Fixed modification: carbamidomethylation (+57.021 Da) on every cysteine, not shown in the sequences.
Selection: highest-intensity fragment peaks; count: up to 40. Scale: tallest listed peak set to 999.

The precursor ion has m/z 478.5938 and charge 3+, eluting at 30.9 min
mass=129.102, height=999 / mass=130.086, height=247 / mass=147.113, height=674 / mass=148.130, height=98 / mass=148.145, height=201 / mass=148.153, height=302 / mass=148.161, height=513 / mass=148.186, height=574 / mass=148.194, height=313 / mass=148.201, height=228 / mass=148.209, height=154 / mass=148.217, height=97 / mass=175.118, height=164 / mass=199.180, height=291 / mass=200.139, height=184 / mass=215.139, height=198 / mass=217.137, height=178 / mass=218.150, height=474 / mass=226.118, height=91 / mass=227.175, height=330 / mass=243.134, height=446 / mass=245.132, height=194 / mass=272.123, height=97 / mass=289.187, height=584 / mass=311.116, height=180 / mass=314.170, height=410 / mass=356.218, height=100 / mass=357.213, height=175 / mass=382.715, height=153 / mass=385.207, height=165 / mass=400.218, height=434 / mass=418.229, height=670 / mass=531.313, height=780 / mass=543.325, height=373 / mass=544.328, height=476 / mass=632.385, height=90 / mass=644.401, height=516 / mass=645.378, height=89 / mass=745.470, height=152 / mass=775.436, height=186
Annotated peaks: y1-H2O = 129.102; y1-NH3 = 130.086; y1 = 147.113; y2-H2O = 200.139; y2 = 218.150; internal-EAA = 272.123; y3 = 289.187; internal-IEA = 314.170; internal-LIE = 356.218; b3 = 357.213; internal-IEAA = 385.207; y4-H2O = 400.218; y4 = 418.229; y5 = 531.313; y6 = 644.401; y7 = 775.436
Peptide: LKDNSTMLIEAAK
Estimated confidence: high, 99%
Mods: none
Calculated monoisotopic mass: 1432.7596 Da
Intensity explained: 53%
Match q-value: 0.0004
Stretches of unproven order: L1-D3, N4-T6

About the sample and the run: The protease here was trypsin. The measurements were made on Orbitrap Fusion.